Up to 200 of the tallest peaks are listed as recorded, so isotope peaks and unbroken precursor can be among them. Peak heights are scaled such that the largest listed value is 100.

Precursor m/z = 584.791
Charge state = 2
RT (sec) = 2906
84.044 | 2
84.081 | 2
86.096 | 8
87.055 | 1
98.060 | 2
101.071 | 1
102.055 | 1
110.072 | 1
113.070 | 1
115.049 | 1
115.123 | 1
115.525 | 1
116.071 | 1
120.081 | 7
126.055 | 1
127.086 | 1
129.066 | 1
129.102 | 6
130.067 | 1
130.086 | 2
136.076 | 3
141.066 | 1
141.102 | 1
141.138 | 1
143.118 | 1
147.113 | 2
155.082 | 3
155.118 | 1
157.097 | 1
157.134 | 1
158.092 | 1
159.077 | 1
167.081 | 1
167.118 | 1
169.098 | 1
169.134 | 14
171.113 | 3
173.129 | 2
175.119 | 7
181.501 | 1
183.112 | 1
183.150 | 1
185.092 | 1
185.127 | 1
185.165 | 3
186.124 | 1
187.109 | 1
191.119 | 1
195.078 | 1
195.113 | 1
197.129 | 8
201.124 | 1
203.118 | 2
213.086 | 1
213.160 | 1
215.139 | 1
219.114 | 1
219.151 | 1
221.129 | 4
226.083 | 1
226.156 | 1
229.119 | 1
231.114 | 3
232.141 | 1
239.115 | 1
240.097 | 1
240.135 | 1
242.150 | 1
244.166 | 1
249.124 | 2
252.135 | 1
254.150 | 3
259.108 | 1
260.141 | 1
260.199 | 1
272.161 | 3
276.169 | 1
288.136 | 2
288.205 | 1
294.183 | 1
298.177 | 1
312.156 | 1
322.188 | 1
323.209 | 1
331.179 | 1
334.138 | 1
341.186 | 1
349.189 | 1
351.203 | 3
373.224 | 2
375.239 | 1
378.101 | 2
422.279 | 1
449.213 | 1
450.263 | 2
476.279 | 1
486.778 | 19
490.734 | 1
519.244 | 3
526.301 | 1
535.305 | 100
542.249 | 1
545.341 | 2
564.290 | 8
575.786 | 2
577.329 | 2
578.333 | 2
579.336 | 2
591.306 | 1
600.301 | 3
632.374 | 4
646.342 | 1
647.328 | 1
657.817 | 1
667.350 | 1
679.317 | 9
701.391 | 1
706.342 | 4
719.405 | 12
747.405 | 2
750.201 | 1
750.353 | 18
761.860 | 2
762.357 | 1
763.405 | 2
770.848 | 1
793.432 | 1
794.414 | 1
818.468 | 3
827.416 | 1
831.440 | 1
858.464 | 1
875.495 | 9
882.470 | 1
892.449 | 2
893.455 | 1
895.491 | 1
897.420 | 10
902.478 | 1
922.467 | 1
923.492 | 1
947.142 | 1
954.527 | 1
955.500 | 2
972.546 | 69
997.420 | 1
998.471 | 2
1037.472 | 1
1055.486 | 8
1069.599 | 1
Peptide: IGTFADNQFR, confident, 99%
PTMs: none
Share of listed intensity explained: 22%
Cleavages seen: 8 of 9
Protein match: starch synthase (KIW84_052370, A0A9D4WNH1)
Protein's organism: Pisum sativum
Measured neutral mass: 1167.567 Da
Peaks accounted for: imm(Q-NH3) = 84.044, imm(L/I) = 86.096, imm(N) = 87.055, imm(Q) = 101.071, imm(F) = 120.081, a2+ = 143.118, y1-NH3+ = 158.092, b2+ = 171.113, y1+ = 175.119, a3+ = 244.166, b3-H2O+ = 254.150, b3+ = 272.161, y2+ = 322.188, int FAD = 334.138, y7++ = 449.213, y8-H2O++ = 490.734, y9-H2O++ = 519.244, y4+ = 564.290, prec-H2O++ = 575.786, y5+ = 679.317, y6+ = 750.353, y7+ = 897.420, y8+ = 998.471, y9-H2O+ = 1037.472, y9+ = 1055.486
Looks chimeric with: VPPGVSSGSILR (2+), giving b2+ = 197.129, y2+ = 288.205, b3+ = 294.183, b4+ = 351.203, y5+ = 545.341, y6+ = 632.374, y7+ = 719.405, y9+ = 875.495, y10+ = 972.546, y11+ = 1069.599

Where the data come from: Species: Lathyrus oleraceus. Conditions of this sample: material: chloroplast membrane fraction; extract: sucrose gradient membrane fraction, in-gel tryptic digest. The proteins had been digested by trypsin. MS/MS acquired on Orbitrap Eclipse.